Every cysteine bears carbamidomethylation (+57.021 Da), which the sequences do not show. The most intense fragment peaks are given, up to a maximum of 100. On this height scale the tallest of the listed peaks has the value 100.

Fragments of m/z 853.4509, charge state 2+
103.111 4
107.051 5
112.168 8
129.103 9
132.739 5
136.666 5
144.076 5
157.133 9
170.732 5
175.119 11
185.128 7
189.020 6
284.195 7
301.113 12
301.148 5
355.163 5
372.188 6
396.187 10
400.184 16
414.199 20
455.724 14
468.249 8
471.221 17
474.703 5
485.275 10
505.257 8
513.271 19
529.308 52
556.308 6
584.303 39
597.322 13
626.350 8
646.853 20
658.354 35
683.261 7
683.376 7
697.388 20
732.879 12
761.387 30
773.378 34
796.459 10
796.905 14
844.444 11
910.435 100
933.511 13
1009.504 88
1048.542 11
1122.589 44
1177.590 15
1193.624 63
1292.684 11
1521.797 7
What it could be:
1. LAGGDVAIVHDEPGVTR 99%
Chemical formula: C73H120N22O25; Error: +4.5 ppm; Share of listed intensity explained: 84%
Ion assignments: 157.133 a2, 175.119 y1, 185.128 b2, 284.195 int. VAI, 301.113 int. AGGD, 396.187 b5-H2O, 414.199 b5, 455.724 y8²⁺, 485.275 a6, 505.257 y9²⁺, 513.271 b6, 529.308 y5, 556.308 a7, 584.303 b7, 597.322 y11²⁺, 646.853 y12²⁺, 658.354 y6, 697.388 b8, 732.879 y14²⁺, 761.387 y15²⁺, 773.378 y7, 796.459 b9, 796.905 y16²⁺, 844.444 precursor-H2O²⁺, 910.435 y8, 933.511 b10, 1009.504 y9, 1048.542 b11, 1122.589 y10, 1177.590 b12, 1193.624 y11, 1292.684 y12

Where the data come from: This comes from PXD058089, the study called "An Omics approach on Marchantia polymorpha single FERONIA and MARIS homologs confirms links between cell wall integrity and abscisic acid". Biological source: Marchantia polymorpha. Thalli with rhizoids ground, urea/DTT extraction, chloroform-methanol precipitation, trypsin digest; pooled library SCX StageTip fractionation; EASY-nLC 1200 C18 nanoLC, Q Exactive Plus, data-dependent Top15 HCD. Experimental condition: run type: fraction series; material: thallus with rhizoids; pooled conditions: Tak-1, Tak-2, Mpfer-1, Mpmri-1; extract: strong cation exchange fractionation; fraction: SCX fraction 7. Cleaved with trypsin. Fragment spectra were generated by HCD and measured on Q Exactive Plus.